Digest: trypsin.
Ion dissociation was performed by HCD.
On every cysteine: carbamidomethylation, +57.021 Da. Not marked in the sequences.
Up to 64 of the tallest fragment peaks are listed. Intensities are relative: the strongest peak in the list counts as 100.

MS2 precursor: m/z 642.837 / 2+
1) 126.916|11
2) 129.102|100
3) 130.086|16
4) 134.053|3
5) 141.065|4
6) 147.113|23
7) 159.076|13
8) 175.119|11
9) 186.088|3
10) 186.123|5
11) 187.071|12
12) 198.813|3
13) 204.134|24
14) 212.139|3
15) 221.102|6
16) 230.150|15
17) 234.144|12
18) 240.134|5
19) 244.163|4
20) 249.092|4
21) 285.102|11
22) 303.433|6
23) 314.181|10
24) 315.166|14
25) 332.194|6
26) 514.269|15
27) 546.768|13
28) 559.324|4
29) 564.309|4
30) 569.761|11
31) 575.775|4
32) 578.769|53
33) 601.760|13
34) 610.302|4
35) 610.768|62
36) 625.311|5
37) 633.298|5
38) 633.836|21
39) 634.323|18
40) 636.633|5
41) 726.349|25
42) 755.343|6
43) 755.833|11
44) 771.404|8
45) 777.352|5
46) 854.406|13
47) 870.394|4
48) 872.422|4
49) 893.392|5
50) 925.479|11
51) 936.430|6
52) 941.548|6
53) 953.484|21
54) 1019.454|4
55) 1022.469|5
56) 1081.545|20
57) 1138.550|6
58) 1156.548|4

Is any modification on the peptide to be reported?
Affirmative: deamidation on N7.

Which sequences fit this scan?
GTAQRPN(+0.98)GAVQGK
Probability correct: 98%
Runners-up: -

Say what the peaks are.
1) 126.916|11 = none
2) 129.102|100 = y1-H2O+
3) 130.086|16 = y1-NH3+
4) 134.053|3 = none
5) 141.065|4 = b2-H2O+
6) 147.113|23 = y1+
7) 159.076|13 = b2+
8) 175.119|11 = none
9) 186.088|3 = none
10) 186.123|5 = y2-H2O+
11) 187.071|12 = none
12) 198.813|3 = none
13) 204.134|24 = y2+
14) 212.139|3 = none
15) 221.102|6 = none
16) 230.150|15 = none
17) 234.144|12 = none
18) 240.134|5 = none
19) 244.163|4 = none
20) 249.092|4 = none
21) 285.102|11 = none
22) 303.433|6 = none
23) 314.181|10 = y3-H2O+
24) 315.166|14 = y3-NH3+
25) 332.194|6 = y3+
26) 514.269|15 = b5+
27) 546.768|13 = none
28) 559.324|4 = y6+
29) 564.309|4 = none
30) 569.761|11 = none
31) 575.775|4 = none
32) 578.769|53 = none
33) 601.760|13 = none
34) 610.302|4 = none
35) 610.768|62 = none
36) 625.311|5 = none
37) 633.298|5 = none
38) 633.836|21 = p-H2O++
39) 634.323|18 = p-NH3++
40) 636.633|5 = none
41) 726.349|25 = b7+
42) 755.343|6 = none
43) 755.833|11 = none
44) 771.404|8 = y8+
45) 777.352|5 = none
46) 854.406|13 = b9+
47) 870.394|4 = none
48) 872.422|4 = none
49) 893.392|5 = none
50) 925.479|11 = a10+
51) 936.430|6 = none
52) 941.548|6 = none
53) 953.484|21 = b10+
54) 1019.454|4 = none
55) 1022.469|5 = none
56) 1081.545|20 = b11+
57) 1138.550|6 = b12+
58) 1156.548|4 = none